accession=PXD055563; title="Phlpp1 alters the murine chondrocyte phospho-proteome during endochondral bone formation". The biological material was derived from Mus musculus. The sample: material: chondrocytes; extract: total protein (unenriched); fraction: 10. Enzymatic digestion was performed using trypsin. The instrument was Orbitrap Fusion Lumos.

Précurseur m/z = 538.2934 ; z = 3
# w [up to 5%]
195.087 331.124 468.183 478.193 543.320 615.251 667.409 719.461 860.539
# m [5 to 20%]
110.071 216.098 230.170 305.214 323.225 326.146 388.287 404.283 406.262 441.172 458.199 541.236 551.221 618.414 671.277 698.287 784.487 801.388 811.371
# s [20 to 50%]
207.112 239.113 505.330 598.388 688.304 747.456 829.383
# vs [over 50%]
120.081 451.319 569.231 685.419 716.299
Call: THSDQFLVSFK[TMTpro]
Certainty: 99%
Theoretical neutral mass: 1611.8581 Da; Precursor error: +0.1 ppm; Intensity explained: 75%; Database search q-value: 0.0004; Protein match: ATP synthase F(1) complex subunit gamma, mitochondrial (Atp5f1c, Q91VR2); Neutral mass: 1611.858 Da; Residues the ladder does not order: T1-H2
Labelled peaks:
| m/z | ion |
|---|---|
| 451.319 | y1 +K[TMTpro] |
| 598.388 | y2 +F |
| 685.419 | y3 +S |
| 784.487 | y4 +V |
| 239.113 | b2 +TH |
| 326.146 | b3 +S |
| 441.172 | b4 +D |
| 569.231 | b5 +Q |
| 716.299 | b6 +F |
| 829.383 | b7 +L |
| 667.409 | y3-H2O |
| 551.221 | b5-H2O |
| 698.287 | b6-H2O |
| 811.371 | b7-H2O |
| 541.236 | a5 |
| 688.304 | a6 |
| 801.388 | a7 |
| 331.124 | int. SDQ |
| 468.183 | int. HSDQ |
| 478.193 | int. SDQF |
| 110.071 | imm H |
| 120.081 | imm F |
| 305.214 | whole tag |